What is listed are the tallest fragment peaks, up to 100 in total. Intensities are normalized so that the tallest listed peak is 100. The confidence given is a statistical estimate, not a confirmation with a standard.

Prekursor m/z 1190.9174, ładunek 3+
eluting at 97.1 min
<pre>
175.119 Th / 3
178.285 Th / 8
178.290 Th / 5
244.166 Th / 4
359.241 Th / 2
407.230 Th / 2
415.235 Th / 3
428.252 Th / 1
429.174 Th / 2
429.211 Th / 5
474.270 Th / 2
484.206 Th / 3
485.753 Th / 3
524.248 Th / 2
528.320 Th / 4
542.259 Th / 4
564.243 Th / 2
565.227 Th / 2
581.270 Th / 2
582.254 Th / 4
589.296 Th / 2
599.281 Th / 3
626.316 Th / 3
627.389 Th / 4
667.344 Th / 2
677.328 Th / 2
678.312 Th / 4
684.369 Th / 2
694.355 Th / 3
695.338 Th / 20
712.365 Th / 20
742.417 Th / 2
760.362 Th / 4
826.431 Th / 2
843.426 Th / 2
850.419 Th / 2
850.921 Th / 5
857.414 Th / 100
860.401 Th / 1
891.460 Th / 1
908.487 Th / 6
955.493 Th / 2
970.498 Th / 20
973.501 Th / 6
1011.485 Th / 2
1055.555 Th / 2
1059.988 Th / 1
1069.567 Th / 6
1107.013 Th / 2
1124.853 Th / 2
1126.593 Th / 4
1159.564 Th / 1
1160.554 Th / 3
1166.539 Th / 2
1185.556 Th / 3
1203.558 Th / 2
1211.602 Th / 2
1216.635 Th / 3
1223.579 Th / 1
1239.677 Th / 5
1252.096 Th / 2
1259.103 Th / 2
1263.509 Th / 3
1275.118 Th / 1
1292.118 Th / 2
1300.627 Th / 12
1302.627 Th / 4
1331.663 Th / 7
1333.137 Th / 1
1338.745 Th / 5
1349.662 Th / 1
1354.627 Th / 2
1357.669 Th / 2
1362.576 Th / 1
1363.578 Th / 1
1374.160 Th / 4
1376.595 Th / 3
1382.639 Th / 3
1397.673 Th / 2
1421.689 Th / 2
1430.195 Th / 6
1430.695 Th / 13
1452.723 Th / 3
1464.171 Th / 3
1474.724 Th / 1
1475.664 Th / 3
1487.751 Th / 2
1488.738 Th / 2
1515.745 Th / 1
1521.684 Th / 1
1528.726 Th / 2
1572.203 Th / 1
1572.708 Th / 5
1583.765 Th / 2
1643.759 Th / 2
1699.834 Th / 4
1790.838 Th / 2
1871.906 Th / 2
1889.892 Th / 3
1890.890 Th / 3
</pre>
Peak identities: [(175.119, "y1+ +R"), (359.241, "y3+ +AI"), (474.270, "y4+ +D"), (589.296, "y5+ +D"), (760.362, "y7+ +GN"), (857.414, "y8+ +P"), (429.211, "y8++"), (970.498, "y9+ +I"), (485.753, "y9++"), (1069.567, "y10+ +V"), (1216.635, "y11+ +F"), (1331.663, "y12+ +D"), (1487.751, "y14+ +GV"), (1699.834, "y16+ +PD"), (850.419, "y16++"), (1166.539, "y22++"), (1430.195, "y27++"), (429.174, "b4+"), (542.259, "b5+ +L"), (599.281, "b6+ +G"), (712.365, "b7+ +I"), (908.487, "b9+ +PV"), (1055.555, "b10+ +F"), (1126.593, "b11+ +A"), (1239.677, "b12+ +I"), (1338.745, "b13+ +V"), (1871.906, "b18+"), (1421.689, "y27-NH3++"), (524.248, "b5-H2O+"), (581.270, "b6-H2O+"), (582.254, "b6-NH3+"), (694.355, "b7-H2O+"), (695.338, "b7-NH3+"), (891.460, "b9-NH3+"), (684.369, "a7+"), (415.235, "int(PVFA)"), (484.206, "int(PDGVD)"), (528.320, "int(PVFAI)"), (627.389, "int(PVFAIV)"), (850.921, "y16++ iso1"), (1430.695, "y27++ iso1")]
Suggested sequence: EANNLGIPVFAIVDTN[Deamidated]SDPDGVDFVIPGNDDAIR (90%)
Monoisotopic mass: 3569.7162 Da | Explained intensity: 66% | Bonds covered: 21 of 33 | Source protein: Small ribosomal subunit protein uS2 (rpsB, P0A7V2) | Measured neutral mass: 3569.730 Da | Residues the ladder does not order: E1-N4, P8-V9, D14-D18, P19-D20, G21-V22, G28-N29, A32-I33

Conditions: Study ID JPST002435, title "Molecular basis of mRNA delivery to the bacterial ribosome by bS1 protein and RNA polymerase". The sample was sourced from Escherichia coli. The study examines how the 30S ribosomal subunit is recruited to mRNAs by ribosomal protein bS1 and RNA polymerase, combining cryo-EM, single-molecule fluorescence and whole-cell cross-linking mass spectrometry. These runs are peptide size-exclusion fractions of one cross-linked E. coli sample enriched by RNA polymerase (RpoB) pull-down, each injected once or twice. Sample conditions: fraction: peptide SEC fraction 5. Digestion of the proteins employed trypsin. MS instrument: Orbitrap Fusion Lumos | fragmentation: HCD.